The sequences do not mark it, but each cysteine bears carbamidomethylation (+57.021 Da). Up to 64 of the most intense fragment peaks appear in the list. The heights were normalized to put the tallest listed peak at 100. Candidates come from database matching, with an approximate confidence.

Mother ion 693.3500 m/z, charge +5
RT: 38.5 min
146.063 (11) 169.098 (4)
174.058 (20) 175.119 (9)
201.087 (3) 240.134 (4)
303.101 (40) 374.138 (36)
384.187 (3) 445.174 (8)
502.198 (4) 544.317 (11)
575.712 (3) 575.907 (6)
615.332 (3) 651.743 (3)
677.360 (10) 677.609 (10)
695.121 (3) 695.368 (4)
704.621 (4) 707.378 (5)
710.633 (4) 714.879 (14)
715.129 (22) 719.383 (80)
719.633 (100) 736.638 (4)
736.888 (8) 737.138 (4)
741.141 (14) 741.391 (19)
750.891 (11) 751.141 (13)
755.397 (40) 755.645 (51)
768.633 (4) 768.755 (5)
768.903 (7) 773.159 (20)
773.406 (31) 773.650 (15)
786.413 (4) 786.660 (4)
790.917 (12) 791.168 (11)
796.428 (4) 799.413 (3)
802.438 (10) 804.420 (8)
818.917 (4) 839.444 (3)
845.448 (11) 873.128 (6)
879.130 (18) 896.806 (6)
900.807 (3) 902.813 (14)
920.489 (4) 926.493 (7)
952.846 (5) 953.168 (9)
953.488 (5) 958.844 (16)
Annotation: 175.119 y_1 +R | 544.317 y_8++ | 768.755 y_19+++ | 802.438 y_20+++ +T | 845.448 y_21+++ +E | 879.130 y_22+++ +T | 902.813 y_23+++ +A | 926.493 y_24+++ +A | 958.844 y_25+++ +P | 174.058 b_1 +(+42.01)-M | 303.101 b_2 +E | 374.138 b_3 +A | 445.174 b_4 +A | 502.198 b_5 +G | 146.063 a_1 | 240.134 internal PAA
ID: (+42.01)-MEAAGSPAATETGKYIASTQRPDGTWRKQRR, probability 90%
Formula: C146H236N48O48S; Precursor error: -2.5 ppm; Bond coverage: 14 of 30; Residues whose order the peaks leave open: G13-D23, G24-R30

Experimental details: The origin of the sample is Homo sapiens. The peptides result from digestion with trypsin. MS2 fragmentation method: HCD.